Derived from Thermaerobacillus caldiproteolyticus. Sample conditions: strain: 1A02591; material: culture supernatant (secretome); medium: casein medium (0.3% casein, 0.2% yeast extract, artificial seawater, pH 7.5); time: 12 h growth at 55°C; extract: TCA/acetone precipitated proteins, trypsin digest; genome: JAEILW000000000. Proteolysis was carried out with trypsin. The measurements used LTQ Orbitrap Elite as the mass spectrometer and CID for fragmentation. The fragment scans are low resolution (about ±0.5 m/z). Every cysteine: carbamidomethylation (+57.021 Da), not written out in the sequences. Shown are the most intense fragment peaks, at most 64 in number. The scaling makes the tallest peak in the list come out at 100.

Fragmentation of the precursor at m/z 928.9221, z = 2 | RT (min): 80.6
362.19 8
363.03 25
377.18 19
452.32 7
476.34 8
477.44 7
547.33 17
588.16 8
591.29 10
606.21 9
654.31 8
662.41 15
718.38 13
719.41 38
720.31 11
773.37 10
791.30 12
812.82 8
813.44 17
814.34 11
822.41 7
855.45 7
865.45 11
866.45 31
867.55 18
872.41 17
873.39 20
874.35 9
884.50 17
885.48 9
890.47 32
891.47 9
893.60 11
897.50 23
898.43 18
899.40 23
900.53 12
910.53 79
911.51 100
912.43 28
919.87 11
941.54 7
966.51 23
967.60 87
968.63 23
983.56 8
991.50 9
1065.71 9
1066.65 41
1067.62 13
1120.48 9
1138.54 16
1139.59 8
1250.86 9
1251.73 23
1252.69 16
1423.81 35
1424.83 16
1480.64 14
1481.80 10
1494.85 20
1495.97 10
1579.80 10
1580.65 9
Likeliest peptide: CAMAGDGQVTFGN[Deamidated]AVVMK (very strong, 98%)
Mods: deamidation on N13
Error: +1.6 ppm
Cleavages seen: 13 of 17
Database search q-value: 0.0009
From protein: ATP-dependent protease subunit HslV (hslV, A0A7W0BZ05)
Residues: 18-35
Taxon: Thermaerobacillus caldiproteolyticus
Observed mass: 1855.830 Da
Order not shown by the fragments: C1-A2, G5-D6, G7-Q8, M17-K18
Fragment assignments:
967.60	y9+
1066.65	y10+
719.41	y7+
1423.81	y14+
890.47	b9+
866.45	y8+
968.63	y9+ iso1
1251.73	y12+
873.39	b9-NH3+
1494.85	y15+
377.18	y3+
867.55	y8+ iso1
547.33	y5+
813.44	y16++
872.41	b9-H2O+
1138.54	b11+
1252.69	y12+ iso1
1424.83	y14+ iso1
662.41	y6+
1480.64	b15+
1067.62	y10+ iso1
791.30	b8+
919.87	p-H2O++
720.31	y7+ iso1
1579.80	b16+
1495.97	y15+ iso1
1481.80	b15+ iso1
773.37	b8-H2O+
891.47	b9+ iso1
1120.48	b11-H2O+
991.50	b10+
606.21	b6+
1580.65	b16+ iso1
874.35	b9-NH3+ iso1
1139.59	b11+ iso1
476.34	y4+
588.16	b6-H2O+